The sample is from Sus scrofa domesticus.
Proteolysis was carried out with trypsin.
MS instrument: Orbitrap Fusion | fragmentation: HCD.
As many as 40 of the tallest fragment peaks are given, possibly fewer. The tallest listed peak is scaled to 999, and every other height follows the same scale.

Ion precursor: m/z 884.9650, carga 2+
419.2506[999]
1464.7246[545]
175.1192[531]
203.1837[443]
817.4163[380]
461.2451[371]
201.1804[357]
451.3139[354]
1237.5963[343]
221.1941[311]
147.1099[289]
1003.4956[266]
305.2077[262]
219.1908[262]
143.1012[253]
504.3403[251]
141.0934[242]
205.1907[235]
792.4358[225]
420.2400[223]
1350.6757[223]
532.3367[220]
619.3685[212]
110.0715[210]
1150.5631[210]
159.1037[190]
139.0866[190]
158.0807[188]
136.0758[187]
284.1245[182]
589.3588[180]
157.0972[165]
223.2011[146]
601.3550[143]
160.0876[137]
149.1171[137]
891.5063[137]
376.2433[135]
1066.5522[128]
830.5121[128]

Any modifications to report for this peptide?
Yes, it has an iTRAQ 8-plex tag on the N-terminus.

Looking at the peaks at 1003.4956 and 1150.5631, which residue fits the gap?
The step is 147.0675; phenylalanine (F) has residue mass 147.0684 and matches it.

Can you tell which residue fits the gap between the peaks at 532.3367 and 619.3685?
The difference is 87.0318, which corresponds to serine (S), residue mass 87.0320.

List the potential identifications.
(+304.21)-NLSFWGGLEASQR
Posterior probability: 0.99

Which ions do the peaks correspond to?
* 175.1192 = y1
* 461.2451 = y4
* 817.4163 = y8
* 1003.4956 = y9
* 1150.5631 = y10
* 1237.5963 = y11
* 1350.6757 = y12
* 419.2506 = b1
* 532.3367 = b2
* 619.3685 = b3
* 1066.5522 = b7
* 601.3550 = b3-H2O
* 504.3403 = a2

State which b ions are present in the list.
b1, b2, b3 and b7.

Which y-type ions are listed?
y1, y4, y8, y9, y10, y11 and y12.